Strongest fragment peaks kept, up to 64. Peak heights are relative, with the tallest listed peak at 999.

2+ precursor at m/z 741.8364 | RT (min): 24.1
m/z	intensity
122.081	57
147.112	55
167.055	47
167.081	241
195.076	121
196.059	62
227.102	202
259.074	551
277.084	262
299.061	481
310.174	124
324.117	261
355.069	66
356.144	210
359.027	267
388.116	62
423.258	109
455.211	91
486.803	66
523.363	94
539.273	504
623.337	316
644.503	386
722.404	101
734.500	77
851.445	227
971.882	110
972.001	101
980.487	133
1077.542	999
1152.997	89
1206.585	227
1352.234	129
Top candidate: EM[+15.9949]EPEEVAELYK
ID confidence: confident
PTMs: oxidation on M2 | Precursor error: -0.9 ppm | Precursor neutral mass: 1481.658 Da | Residues whose order the peaks leave open: E1-M2, A8-E9
Labelled peaks: y(1) 147.112; int. EP 227.102; b(2)-H2O 259.074; b(2) 277.084; y(2) 310.174; int. EPE 356.144; b(3)-H2O 388.116; y(3) 423.258; int. PEEV 455.211; y(9)^2 539.273; y(5) 623.337; y(6) 722.404; y(7) 851.445; y(8) 980.487; y(9) 1077.542; y(10) 1206.585

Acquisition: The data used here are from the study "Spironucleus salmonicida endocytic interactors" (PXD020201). Derived from Spironucleus salmonicida. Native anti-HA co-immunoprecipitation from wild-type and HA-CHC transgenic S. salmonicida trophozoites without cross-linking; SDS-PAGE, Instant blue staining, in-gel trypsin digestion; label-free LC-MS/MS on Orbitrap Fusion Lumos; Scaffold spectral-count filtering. Sample details: extract: native anti-HA co-immunoprecipitation eluate. Digestion of the proteins employed trypsin. MS used: Orbitrap Fusion Lumos.